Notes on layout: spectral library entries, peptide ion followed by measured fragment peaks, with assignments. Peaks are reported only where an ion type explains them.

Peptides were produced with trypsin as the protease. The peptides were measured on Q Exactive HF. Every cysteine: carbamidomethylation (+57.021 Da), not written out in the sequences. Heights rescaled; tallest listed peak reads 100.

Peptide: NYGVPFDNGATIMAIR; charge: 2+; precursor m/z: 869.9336
120.08 : 21 (immonium F)
136.08 : 29 (immonium Y)
175.12 : 17 (y1)
187.14 : 6 (internal TI-CO)
197.13 : 6 (internal VP)
215.14 : 9 (internal TI)
230.11 : 5 (internal GAT)
250.12 : 32 (a2)
261.09 : 19 (b2-NH3)
278.11 : 100 (b2)
318.11 : 13 (b3-NH3)
335.13 : 76 (b3)
359.24 : 5 (y3)
360.15 : 8 (internal PFD)
490.28 : 5 (y4)
704.41 : 7 (y6)
832.47 : 7 (y8)
946.51 : 26 (y9)
1061.53 : 14 (y10)
1208.60 : 8 (y11)
1288.64 : 7 (y12-NH3)
1305.66 : 86 (y12)
1461.74 : 5 (y14)
Match confidence: 0.99

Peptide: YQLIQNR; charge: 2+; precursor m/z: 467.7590
84.04 : 2 (immonium Q-NH3)
86.10 : 18 (immonium L/I)
101.07 : 4 (immonium Q)
112.09 : 1 (immonium R-NH3)
136.08 : 100 (immonium Y)
158.09 : 2 (y1-NH3)
175.12 : 9 (y1)
199.18 : 3 (internal LI-CO)
214.15 : 1 (internal QL-CO)
227.17 : 1 (internal LI)
242.15 : 2 (internal QL)
243.11 : 1 (internal QN)
264.13 : 1 (a2)
272.13 : 5 (y2-NH3)
275.10 : 8 (b2-NH3)
289.16 : 5 (y2)
292.13 : 18 (b2)
377.22 : 6 (a3)
400.19 : 5 (y3-NH3)
405.21 : 2 (b3)
417.22 : 11 (y3)
513.28 : 2 (y4-NH3)
530.30 : 18 (y4)
626.36 : 2 (y5-NH3)
643.39 : 37 (y5)
754.42 : 6 (y6-NH3)
771.45 : 3 (y6)
Match confidence: 0.99

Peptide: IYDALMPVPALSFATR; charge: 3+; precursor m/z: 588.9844
136.08 : 52 (immonium Y)
141.10 : 25 (internal PA-CO)
158.09 : 4 (y1-NH3)
169.10 : 31 (internal PA)
169.13 : 19 (internal PV-CO)
173.13 : 16 (internal LS-CO)
175.12 : 30 (y1)
185.13 : 12 (internal AL)
187.07 : 5 (internal DA)
197.13 : 13 (internal PV)
201.12 : 14 (internal LS)
217.14 : 9 (internal LM-CO)
245.13 : 4 (internal LM)
249.16 : 14 (a2)
259.14 : 5 (b2-H2O)
277.15 : 4 (b2)
282.18 : 10 (internal PAL)
300.15 : 21 (internal DAL)
316.17 : 9 (internal ALM)
347.20 : 3 (y3)
350.13 : 18 (internal YDA)
392.18 : 18 (b3)
431.74 : 11 (y8²⁺)
463.22 : 20 (b4)
494.27 : 9 (y4)
576.30 : 16 (b5)
581.30 : 33 (y5)
694.39 : 34 (y6)
707.34 : 5 (b6)
765.43 : 27 (y7)
817.91 : 18 (y15-NH3²⁺)
862.47 : 100 (y8)
1058.59 : 15 (y10)
Match confidence: 0.99

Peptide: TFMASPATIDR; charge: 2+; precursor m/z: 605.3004
86.10 : 34 (immonium L/I)
104.05 : 16 (immonium M)
120.08 : 20 (immonium F)
141.10 : 4 (internal PA-CO)
145.10 : 7 (internal AT-CO)
155.08 : 4 (internal AT-H2O)
157.10 : 4 (internal SP-CO)
159.08 : 4 (internal AS)
169.10 : 5 (internal PA)
173.09 : 13 (internal AT)
175.12 : 34 (y1)
185.09 : 4 (internal SP)
187.14 : 6 (internal TI-CO)
203.08 : 5 (internal MA)
215.14 : 6 (internal TI)
221.13 : 100 (a2)
249.12 : 46 (b2)
290.12 : 4 (internal MAS)
336.69 : 6 (y6²⁺)
380.16 : 6 (b3)
504.28 : 5 (y4)
575.32 : 6 (y5)
672.37 : 34 (y6)
759.40 : 25 (y7)
830.44 : 31 (y8)
961.48 : 32 (y9)
Match confidence: 0.99